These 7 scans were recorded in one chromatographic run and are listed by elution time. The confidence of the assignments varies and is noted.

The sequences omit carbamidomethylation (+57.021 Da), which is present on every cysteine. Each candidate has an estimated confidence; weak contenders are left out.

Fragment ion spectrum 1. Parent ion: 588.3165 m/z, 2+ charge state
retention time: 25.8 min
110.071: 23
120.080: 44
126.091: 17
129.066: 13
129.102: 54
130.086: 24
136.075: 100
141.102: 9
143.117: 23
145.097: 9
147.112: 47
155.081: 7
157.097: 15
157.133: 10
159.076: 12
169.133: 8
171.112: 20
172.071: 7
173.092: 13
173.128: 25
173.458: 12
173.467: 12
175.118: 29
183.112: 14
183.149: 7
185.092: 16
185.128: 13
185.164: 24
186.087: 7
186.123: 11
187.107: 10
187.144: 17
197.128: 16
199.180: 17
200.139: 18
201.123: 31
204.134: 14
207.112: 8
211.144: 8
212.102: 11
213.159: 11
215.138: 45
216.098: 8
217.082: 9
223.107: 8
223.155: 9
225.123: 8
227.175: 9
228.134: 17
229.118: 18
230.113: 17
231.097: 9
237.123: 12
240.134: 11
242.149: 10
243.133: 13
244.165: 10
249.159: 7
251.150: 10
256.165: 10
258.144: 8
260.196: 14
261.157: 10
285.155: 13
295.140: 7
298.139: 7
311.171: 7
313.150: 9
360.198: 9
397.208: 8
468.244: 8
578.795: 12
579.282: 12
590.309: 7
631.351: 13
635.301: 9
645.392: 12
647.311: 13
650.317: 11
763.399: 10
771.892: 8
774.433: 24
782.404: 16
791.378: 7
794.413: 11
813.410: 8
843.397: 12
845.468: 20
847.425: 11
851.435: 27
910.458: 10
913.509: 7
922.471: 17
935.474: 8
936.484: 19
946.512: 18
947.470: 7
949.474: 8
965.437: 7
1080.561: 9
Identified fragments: y1 (147.112), y2 (260.196), y6 (645.392), y7 (774.433), y8 (845.468), y9 (946.512), b2 (129.066), b3 (230.113), y1-H2O (129.102), y1-NH3 (130.086), b3-H2O (212.102), b4-H2O (313.150)
Peptide: AGTTAESLANLK
Match confidence: very likely
Precursor error: -0.8 ppm
Intensity explained: 18%
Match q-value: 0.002

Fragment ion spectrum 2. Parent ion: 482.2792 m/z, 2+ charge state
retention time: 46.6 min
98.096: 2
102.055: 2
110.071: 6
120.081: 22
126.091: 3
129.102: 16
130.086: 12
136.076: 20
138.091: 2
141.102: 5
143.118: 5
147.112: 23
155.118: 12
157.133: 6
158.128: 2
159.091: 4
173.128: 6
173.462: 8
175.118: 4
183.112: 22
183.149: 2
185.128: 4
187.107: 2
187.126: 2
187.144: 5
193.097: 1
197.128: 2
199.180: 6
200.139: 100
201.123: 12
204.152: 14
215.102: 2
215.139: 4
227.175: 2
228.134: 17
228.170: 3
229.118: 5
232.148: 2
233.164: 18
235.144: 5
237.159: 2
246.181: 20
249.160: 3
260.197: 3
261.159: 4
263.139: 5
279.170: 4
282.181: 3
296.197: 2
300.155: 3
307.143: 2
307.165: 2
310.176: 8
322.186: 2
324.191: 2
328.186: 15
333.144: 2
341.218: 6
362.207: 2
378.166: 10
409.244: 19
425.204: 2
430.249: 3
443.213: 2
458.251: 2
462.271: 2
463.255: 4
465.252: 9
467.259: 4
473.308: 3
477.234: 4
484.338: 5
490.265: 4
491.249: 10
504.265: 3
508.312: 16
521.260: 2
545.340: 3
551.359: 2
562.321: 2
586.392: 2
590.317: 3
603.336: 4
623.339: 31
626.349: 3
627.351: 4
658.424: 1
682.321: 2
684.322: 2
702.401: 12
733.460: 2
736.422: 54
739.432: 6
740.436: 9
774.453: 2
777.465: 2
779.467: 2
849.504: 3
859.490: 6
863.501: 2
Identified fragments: y1 (147.112), y2 (246.181), y3 (409.244), y4 (508.312), y5 (623.339), y6 (736.422), y7 (849.504), b2 (228.134), b3 (341.218), y1-H2O (129.102), y1-NH3 (130.086), y2-H2O (228.170), b3-NH3 (324.191), a2 (200.139), internal-DV-CO (187.107), internal-LL-CO (199.180), internal-LD-CO (201.123), internal-DV (215.102), internal-LL (227.175), internal-LD (229.118), internal-VY-CO (235.144), internal-VY (263.139), internal-LDV (328.186), internal-VYV (362.207), internal-DVY (378.166), internal-DVYV (477.234), internal-LDVY (491.249), immonium Y (136.076)
Peptide: NLLDVYVK
Match confidence: near certain
Precursor error: +0.2 ppm
Intensity explained: 57%
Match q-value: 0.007

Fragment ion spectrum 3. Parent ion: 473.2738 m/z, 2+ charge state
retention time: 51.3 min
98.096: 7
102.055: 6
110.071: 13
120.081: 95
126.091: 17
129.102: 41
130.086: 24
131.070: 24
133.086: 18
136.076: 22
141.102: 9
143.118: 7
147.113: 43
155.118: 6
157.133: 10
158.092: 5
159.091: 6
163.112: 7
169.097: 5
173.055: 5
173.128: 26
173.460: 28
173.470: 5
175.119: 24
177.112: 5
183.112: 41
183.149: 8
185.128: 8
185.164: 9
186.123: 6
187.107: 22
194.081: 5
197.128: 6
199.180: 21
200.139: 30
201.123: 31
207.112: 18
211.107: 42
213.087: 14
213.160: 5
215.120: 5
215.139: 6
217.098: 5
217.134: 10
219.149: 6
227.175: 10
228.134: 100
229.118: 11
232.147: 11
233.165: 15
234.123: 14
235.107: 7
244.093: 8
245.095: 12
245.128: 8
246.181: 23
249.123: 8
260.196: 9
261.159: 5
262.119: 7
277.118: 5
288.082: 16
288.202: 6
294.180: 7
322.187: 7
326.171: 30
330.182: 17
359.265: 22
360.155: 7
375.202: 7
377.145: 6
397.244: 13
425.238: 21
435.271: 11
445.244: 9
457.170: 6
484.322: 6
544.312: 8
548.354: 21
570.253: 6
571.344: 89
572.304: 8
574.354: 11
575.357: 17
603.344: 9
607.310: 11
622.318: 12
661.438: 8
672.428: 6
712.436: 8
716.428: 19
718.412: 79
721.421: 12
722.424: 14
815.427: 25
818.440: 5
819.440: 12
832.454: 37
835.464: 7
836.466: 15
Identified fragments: y1 (147.113), y2 (246.181), y3 (359.265), y5 (571.344), y6 (718.412), y7 (832.454), b2 (228.134), b3 (375.202), y1-H2O (129.102), y1-NH3 (130.086), y7-NH3 (815.427), b2-NH3 (211.107), b5-NH3 (570.253), a2 (200.139), internal-PDL (326.171), internal-FPD (360.155), internal-PDLV (425.238), immonium F (120.081)
Peptide: LNFPDLVK
Match confidence: very likely
Precursor error: -0.1 ppm
Intensity explained: 44%
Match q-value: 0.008

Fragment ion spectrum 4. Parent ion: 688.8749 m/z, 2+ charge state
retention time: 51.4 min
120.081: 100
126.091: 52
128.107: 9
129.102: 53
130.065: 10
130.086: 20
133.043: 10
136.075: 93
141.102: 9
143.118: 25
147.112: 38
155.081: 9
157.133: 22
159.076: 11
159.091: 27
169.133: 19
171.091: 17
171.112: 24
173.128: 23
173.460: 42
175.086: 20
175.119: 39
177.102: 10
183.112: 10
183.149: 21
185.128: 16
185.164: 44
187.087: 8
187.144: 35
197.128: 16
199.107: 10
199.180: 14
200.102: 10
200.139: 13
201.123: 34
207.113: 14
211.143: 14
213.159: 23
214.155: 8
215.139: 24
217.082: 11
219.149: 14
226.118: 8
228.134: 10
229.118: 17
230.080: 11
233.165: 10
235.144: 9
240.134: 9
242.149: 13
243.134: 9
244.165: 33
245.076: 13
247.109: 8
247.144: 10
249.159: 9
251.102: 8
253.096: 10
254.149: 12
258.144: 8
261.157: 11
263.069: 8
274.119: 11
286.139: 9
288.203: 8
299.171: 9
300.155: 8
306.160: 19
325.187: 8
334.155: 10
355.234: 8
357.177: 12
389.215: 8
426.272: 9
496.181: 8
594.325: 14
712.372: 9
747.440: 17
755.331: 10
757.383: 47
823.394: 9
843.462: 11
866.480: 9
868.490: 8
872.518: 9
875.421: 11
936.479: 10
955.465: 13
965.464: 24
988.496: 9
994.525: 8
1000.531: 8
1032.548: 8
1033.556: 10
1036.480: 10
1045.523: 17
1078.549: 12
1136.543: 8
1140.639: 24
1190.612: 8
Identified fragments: none
Peptide: unknown

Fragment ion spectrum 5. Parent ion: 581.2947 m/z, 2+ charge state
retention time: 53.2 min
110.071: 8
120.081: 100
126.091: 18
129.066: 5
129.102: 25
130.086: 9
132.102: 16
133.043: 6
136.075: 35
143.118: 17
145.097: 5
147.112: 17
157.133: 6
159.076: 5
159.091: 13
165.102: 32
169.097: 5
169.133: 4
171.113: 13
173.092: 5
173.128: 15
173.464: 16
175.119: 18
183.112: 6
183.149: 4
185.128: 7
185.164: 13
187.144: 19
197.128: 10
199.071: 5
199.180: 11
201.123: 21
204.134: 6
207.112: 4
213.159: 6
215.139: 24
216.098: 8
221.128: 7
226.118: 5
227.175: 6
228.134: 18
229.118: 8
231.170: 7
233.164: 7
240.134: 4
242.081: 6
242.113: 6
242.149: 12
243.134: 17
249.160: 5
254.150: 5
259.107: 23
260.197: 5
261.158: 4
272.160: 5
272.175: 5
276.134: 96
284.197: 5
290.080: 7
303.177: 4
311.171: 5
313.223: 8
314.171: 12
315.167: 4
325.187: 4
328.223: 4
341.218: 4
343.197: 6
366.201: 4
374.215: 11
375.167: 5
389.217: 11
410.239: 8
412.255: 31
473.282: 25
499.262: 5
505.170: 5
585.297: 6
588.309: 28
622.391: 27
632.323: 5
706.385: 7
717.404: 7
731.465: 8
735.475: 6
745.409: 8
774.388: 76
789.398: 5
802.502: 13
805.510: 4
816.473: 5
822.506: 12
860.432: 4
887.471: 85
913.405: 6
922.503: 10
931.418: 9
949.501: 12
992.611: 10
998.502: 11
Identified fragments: y1 (132.102), y2 (231.170), b2 (243.134), b3 (314.171), b9 (931.418), y2-H2O (213.159), b9-H2O (913.405), a2 (215.139), immonium C(cam) (133.043)
Peptide: IEALGGTCEVI
Match confidence: toss-up

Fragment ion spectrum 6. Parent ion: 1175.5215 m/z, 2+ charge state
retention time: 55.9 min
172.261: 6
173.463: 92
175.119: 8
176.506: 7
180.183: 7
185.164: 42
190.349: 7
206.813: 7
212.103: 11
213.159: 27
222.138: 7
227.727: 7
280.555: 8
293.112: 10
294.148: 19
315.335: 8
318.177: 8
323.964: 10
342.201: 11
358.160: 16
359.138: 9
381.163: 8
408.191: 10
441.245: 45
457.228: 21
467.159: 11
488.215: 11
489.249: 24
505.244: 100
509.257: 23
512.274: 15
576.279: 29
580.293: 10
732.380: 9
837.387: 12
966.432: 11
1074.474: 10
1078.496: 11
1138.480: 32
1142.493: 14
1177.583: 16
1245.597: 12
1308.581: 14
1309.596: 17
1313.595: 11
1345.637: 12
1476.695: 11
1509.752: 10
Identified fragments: none
Peptide: no confident match

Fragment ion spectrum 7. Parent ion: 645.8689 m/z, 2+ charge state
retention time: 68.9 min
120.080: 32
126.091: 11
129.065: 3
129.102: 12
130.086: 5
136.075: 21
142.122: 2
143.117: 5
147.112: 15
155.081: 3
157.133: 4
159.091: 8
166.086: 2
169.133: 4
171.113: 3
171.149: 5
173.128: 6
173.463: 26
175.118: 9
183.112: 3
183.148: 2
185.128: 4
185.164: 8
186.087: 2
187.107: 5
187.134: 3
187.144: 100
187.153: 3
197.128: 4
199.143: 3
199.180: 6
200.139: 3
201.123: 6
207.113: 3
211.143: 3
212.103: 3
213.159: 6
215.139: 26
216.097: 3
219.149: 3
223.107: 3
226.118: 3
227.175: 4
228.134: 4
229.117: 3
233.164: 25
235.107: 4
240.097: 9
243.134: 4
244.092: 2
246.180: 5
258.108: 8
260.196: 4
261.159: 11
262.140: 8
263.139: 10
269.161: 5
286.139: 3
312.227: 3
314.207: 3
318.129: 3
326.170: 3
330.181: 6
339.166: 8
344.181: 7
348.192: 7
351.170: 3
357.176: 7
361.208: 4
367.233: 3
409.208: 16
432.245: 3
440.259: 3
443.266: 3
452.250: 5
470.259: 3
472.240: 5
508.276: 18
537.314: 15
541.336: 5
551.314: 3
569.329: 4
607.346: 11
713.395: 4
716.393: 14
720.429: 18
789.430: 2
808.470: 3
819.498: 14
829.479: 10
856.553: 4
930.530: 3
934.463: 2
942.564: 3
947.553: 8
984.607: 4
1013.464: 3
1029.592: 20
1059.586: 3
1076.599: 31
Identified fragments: y1 (147.112), y2 (246.180), y3 (361.208), y4 (508.276), b2 (228.134), b4 (470.259), b8 (930.530), y1-H2O (129.102), y1-NH3 (130.086), y3-NH3 (344.181), b4-H2O (452.250), a2 (200.139), immonium F (120.080)
Peptide: QVLESLIFDVK
Match confidence: likely
Next best: QVELSLIFDVK [long shot]
Likely interfering peptide: IFSLLANVADVK (2+, m/z 645.38): b2 (261.159), b3 (348.192), y4 (432.245), y7 (716.393), y8 (829.479), y9 (942.564), y10 (1029.592)

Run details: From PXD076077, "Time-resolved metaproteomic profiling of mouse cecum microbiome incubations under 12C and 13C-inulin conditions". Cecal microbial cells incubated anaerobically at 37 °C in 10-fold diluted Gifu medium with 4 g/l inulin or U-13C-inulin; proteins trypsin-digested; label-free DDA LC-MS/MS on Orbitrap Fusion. Protein digestion was performed with trypsin. Mass spectrometer: Orbitrap Fusion. Fragmentation method: HCD.